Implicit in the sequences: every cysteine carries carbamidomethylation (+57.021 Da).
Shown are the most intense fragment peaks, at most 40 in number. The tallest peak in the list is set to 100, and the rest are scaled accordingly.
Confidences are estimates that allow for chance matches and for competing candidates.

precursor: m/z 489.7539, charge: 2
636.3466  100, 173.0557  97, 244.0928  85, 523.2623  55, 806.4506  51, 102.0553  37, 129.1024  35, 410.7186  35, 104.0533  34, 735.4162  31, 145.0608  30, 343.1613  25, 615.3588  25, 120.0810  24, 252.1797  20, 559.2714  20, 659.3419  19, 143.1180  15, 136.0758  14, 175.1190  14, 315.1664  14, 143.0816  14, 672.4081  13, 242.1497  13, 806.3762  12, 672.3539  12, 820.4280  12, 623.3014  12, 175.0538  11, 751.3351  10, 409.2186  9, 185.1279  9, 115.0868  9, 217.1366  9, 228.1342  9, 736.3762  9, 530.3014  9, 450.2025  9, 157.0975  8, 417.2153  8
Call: (+43.01)-EAVLNAYR
Match probability: 99%
Chemical formula: C42H67N13O14
Precursor error: +0.2 ppm
Bond coverage: 6 of 7
Organism: Homo sapiens
Neutral mass: 977.493 Da
Residues whose order the peaks leave open: A6-Y7
Peak labels:
102.06 → immonium E
136.08 → immonium Y
145.06 → a1
173.06 → b1
175.12 → y1
228.13 → internal LN
244.09 → b2
315.17 → a3
343.16 → b3
409.22 → y3
523.26 → y4
636.35 → y5
735.42 → y6
806.45 → y7

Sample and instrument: Sample source (organism): Homo sapiens. Protease used: trypsin. Fragmentation mode: HCD.